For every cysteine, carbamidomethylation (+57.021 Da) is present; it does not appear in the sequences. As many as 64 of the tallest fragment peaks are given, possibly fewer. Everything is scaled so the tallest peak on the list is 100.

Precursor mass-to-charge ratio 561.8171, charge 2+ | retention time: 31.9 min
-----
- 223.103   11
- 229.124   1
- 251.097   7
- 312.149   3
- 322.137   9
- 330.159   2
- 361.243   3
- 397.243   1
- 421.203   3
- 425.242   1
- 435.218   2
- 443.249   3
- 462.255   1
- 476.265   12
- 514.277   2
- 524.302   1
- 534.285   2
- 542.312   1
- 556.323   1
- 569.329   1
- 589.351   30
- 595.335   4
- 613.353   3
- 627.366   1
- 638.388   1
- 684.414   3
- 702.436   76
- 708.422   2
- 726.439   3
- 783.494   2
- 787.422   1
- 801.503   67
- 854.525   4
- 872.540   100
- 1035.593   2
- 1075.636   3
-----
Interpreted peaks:
* 872.540 = y8
* 702.436 = y6
* 801.503 = y7
* 589.351 = y5
* 476.265 = y4
* 223.103 = a2
* 322.137 = b3
* 251.097 = b2
* 854.525 = y8-H2O
* 684.414 = y6-H2O
* 361.243 = y3
* 443.249 = int LIDT
* 421.203 = b4
* 534.285 = b5
* 1035.593 = y9
* 783.494 = y7-H2O
Putative peptide: SYAVLIDTLK, 99%
Modified residues: none
Theoretical neutral mass: 1121.6332 Da
Intensity explained: 90%
Backbone bonds with an ion: 7 of 9
Order not fixed by the main ion series: T8-K10

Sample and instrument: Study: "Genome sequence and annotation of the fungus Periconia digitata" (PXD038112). The biological material was derived from Periconia digitata. Conditions of this sample: strain: Y3 (CNCM I-4278); material: mycelium. Protease for the digest: trypsin. Mass spectrometer used: timsTOF Pro.